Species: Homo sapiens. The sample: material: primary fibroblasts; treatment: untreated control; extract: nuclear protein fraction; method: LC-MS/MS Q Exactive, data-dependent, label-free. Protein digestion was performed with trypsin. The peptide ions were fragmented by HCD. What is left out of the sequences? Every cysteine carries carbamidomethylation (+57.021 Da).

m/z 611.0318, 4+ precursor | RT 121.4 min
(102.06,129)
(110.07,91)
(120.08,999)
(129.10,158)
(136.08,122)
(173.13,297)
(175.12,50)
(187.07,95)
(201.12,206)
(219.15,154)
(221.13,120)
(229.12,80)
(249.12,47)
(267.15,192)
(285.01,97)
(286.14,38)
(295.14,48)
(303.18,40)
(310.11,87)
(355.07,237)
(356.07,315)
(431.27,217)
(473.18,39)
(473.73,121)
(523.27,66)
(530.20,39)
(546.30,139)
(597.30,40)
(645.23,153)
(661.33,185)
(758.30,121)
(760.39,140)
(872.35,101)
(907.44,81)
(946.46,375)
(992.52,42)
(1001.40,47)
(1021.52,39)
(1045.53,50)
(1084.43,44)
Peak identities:
431.27,y4
546.30,y5 +D
661.33,y6 +D
760.39,y7 +V
946.46,y9 +GE
473.73,y9^2
1045.53,y10 +V
523.27,y10^2
473.18,b4
530.20,b5 +G
645.23,b6 +D
758.30,b7 +L
872.35,b8 +N
1001.40,b9 +E
129.10,y1-H2O
1084.43,b10-H2O
187.07,int GE
201.12,int DL-CO
221.13,int TF-CO
229.12,int DL
249.12,int TF
267.15,int FF-CO
286.14,int GDL
295.14,int FF
310.11,int HGD
102.06,imm E
110.07,imm H
120.08,imm F
136.08,imm Y
Proposed sequence: N(+0.98)GYHGDLNETFFVGEVDDGARK (confidence 99%)
Mods: deamidation on N1
Mass error: +2.0 ppm
Organism: Homo sapiens
Neutral mass: 2440.098 Da
Order not fixed by the main ion series: N1-H4, T10-F12, G14-E15, G19-K22